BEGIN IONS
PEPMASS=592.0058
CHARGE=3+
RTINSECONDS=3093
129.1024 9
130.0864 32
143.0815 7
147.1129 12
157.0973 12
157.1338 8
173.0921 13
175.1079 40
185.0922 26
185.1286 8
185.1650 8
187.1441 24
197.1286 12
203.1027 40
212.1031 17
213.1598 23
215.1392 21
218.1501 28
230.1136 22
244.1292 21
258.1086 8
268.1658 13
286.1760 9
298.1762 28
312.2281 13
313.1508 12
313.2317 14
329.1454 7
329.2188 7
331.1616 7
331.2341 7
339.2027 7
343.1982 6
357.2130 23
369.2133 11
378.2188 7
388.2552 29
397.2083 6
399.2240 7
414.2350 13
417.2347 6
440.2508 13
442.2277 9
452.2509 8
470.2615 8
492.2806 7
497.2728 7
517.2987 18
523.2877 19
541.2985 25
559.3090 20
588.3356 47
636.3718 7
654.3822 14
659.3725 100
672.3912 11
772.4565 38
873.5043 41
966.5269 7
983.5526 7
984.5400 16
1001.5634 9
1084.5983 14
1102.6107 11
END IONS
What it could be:
1. TTLTAAITQTLAAEGLAK (99%)
Molecular formula: C77H136N20O27 | Error: +4.0 ppm | Explained intensity: 84% | Backbone bonds with an ion: 14 of 17 | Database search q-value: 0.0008 | From protein: Elongation factor Tu (tuf, B5Y989) | Protein positions: 26-43 | Protein's organism: Coprothermobacter proteolyticus | Observed mass: 1772.996 Da | Order not fixed by the main ion series: L3-T4
Fragment assignments: 129.1024 y1-H2O | 130.0864 y1-NH3 | 143.0815 int(AA) | 147.1129 y1 | 157.1338 int(AI-CO) | 173.0921 int(TA) | 175.1079 a2 | 185.0922 b2-H2O | 185.1286 int(AI) | 187.1441 int(TL-CO) | 197.1286 int(TL-H2O) | 203.1027 b2 | 212.1031 int(TQ-H2O) | 215.1392 int(TL) | 218.1501 y2 | 230.1136 int(TQ) | 244.1292 int(TAA) | 258.1086 int(AEG) | 268.1658 int(LTA-H2O) | 286.1760 int(LTA) | 298.1762 b3-H2O | 313.1508 int(TQT-H2O) | 329.1454 int(AAEG) | 331.1616 int(TQT) | 331.2341 y3 | 343.1982 int(ITQ) | 357.2130 int(LTAA) | 378.2188 y8-NH3^2 | 388.2552 y4 | 399.2240 b4-H2O | 414.2350 int(AITQ) | 417.2347 b4 | 470.2615 b5-H2O | 492.2806 y10-H2O^2 | 517.2987 y5 | 541.2985 b6-H2O | 559.3090 b6 | 588.3356 y6 | 654.3822 b7-H2O | 659.3725 y7 | 672.3912 b7 | 772.4565 y8 | 873.5043 y9 | 983.5526 y10-H2O | 984.5400 b10-H2O | 1001.5634 y10 | 1084.5983 y11-H2O | 1102.6107 y11

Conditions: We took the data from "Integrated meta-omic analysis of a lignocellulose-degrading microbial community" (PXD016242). The peptides come from proteins digested with trypsin. MS/MS on Q Exactive, fragmentation by HCD.